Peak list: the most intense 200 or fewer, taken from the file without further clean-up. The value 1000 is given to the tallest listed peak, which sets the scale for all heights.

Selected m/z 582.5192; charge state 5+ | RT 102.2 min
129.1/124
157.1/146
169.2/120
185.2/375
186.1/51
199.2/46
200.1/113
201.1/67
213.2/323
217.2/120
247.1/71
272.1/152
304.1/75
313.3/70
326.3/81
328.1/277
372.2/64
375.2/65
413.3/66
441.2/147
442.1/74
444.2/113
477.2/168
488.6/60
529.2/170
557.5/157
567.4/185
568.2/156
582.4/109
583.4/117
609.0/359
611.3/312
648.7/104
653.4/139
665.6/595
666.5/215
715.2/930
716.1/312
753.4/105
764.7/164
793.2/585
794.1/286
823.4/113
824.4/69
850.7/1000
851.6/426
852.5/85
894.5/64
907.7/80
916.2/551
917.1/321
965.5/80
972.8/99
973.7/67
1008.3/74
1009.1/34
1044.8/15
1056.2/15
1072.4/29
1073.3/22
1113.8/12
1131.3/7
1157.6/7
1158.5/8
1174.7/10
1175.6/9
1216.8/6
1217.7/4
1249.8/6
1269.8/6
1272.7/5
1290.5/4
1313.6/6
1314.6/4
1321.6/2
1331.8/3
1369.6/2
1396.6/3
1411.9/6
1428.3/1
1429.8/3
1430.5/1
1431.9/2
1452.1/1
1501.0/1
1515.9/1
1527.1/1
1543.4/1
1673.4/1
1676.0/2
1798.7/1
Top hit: VILPDDIGAALMDGVVLCHLANHIRPR
Match probability: 99%
Modifications: none; Chemical formula: C128H214N38O35S2; Monoisotopic mass: 2907.5575 Da; Mass error: +0.7 ppm; Intensity explained: 61%; Bond coverage: 15 of 26; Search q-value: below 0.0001; Source protein: Leucine-rich repeat and calponin homology domain-containing protein 2 (Lrch2, Q3UMG5); Location: 670-696; Order not shown by the fragments: V1-I2, P4-D6, H19-R25, P26-R27
Peak assignments:
y1-18: 157.1
a2: 185.2
b2: 213.2
y2: 272.1
b3: 326.3
y14^3+: 529.2
y9^2+: 557.5
y15^3+: 567.4
y10^2+: 609.0
y16^3+: 611.3
y17^3+: 648.7
b6: 653.4
y11^2+: 665.6
y12^2+ or y20^3+: 715.2
y13^2+: 764.7
y14^2+: 793.2
b8: 823.4
b8 M+1: 824.4
y15^2+: 850.7
b9: 894.5
y16^2+: 916.2
b10: 965.5
y17^2+: 972.8
y18^2+: 1008.3
y20^2+: 1072.4

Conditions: Species of origin: Mus musculus. Nuclear extracts, anti-FLAG M2 magnetic bead IP, on-bead trypsin/LysC digestion, C18 StageTip desalting; nano-LC on 50 cm C18 column, 100 min gradient, Orbitrap Fusion with HCD fragmentation and ion trap MS2; label-free quantification. Conditions of this sample: strain: TX1072 female embryonic stem cell line or derived clone; material: embryonic stem cell nuclear extract; extract: anti-FLAG immunoprecipitation, on-bead digest. The enzyme used for digestion was trypsin. Data were collected with HCD fragmentation on Orbitrap Fusion. MS2 resolution: low (0.5 m/z tolerance).